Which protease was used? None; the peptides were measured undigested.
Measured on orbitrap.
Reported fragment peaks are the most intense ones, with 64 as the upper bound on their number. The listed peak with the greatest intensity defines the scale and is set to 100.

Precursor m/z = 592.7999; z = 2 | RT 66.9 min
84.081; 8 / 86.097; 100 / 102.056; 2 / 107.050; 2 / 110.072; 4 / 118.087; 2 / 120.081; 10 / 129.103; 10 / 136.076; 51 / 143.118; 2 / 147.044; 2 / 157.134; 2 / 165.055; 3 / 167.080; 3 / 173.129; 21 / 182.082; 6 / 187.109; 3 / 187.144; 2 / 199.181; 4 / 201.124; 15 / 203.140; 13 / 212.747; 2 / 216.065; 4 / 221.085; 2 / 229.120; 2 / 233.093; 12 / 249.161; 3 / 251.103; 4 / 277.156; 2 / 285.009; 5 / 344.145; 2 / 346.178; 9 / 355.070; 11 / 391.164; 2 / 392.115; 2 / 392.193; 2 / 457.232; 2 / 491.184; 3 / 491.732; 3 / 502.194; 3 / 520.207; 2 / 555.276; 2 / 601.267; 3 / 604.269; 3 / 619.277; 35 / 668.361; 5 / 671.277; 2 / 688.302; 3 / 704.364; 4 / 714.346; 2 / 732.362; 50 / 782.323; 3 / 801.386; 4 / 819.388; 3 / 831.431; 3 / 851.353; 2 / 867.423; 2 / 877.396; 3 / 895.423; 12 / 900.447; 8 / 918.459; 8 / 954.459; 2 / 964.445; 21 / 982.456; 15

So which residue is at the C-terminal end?
A = alanine.

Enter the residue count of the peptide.
10 amino acid residues.

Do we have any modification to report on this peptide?
Yes, list oxidation on M2.

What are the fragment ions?
m/z 203.140: y2
m/z 391.164: b3
m/z 520.207: b4
m/z 619.277: b5
m/z 732.362: b6
m/z 895.423: b7
m/z 982.456: b8
m/z 491.732: b8^2
m/z 502.194: b4-H2O
m/z 555.276: b5-CH4SO
m/z 601.267: b5-H2O
m/z 668.361: b6-CH4SO
m/z 714.346: b6-H2O
m/z 831.431: b7-CH4SO
m/z 918.459: b8-CH4SO
m/z 964.445: b8-H2O
m/z 704.364: a6
m/z 954.459: a8
m/z 173.129: internal-SI-CO
m/z 201.124: internal-SI
m/z 229.120: internal-EV
m/z 233.093: internal-YS-H2O
m/z 249.161: internal-LY-CO
m/z 251.103: internal-YS
m/z 277.156: internal-LY
m/z 344.145: internal-DEV
m/z 392.115: internal-M(+15.99)DE
m/z 457.232: internal-DEVL
m/z 491.184: internal-M(+15.99)DEV
m/z 84.081: K-NH3 immonium
m/z 86.097: L/I immonium
m/z 102.056: E immonium
m/z 136.076: Y immonium

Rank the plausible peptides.
1. KM(+15.99)DEVLYSIA: confident, 99%